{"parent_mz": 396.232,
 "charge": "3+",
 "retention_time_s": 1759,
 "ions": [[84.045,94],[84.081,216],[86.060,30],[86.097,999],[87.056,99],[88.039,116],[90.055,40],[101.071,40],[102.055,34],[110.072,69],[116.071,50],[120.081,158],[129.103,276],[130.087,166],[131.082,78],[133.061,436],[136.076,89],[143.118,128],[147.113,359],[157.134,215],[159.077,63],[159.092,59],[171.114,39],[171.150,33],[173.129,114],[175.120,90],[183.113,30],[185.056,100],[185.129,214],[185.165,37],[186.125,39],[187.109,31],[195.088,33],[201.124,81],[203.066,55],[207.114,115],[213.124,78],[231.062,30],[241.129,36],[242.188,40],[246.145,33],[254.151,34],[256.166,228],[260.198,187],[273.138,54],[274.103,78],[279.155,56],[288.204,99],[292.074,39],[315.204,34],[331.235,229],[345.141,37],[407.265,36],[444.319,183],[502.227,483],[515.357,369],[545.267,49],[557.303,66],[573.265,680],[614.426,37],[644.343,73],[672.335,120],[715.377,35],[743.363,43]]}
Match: TREDAVALALK (0.75) / TREDAVAIALK (0.25)
These differ only by I and L, which have the same mass.
Measured neutral mass: 1185.674 Da
Ions assigned (top candidate): [(84.045, "E-H2O immonium"), (84.081, "K-NH3 immonium"), (86.097, "L/I immonium"), (88.039, "D immonium"), (102.055, "E immonium"), (129.103, "y1-H2O"), (130.087, "y1-NH3"), (143.118, "internal-AV-CO"), (147.113, "y1"), (157.134, "internal-AL-CO"), (171.114, "internal-AV"), (185.129, "internal-AL"), (241.129, "b2-NH3"), (242.188, "y2-H2O"), (256.166, "internal-ALA"), (260.198, "y2"), (331.235, "y3"), (444.319, "y4"), (502.227, "b4"), (515.357, "y5"), (545.267, "a5"), (573.265, "b5"), (614.426, "y6"), (644.343, "a6"), (672.335, "b6")]

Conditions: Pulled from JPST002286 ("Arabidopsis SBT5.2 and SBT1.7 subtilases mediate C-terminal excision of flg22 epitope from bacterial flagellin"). Recorded for this sample: organism: Arabidopsis thaliana; strain: Columbia; material: submerged culture medium; genotype: wild type; medium: B5 liquid medium with 1% sucrose; extract: Lys-C/trypsin digest. The proteins underwent trypsin digestion. MS2 spectra: HCD, acquired on Q Exactive.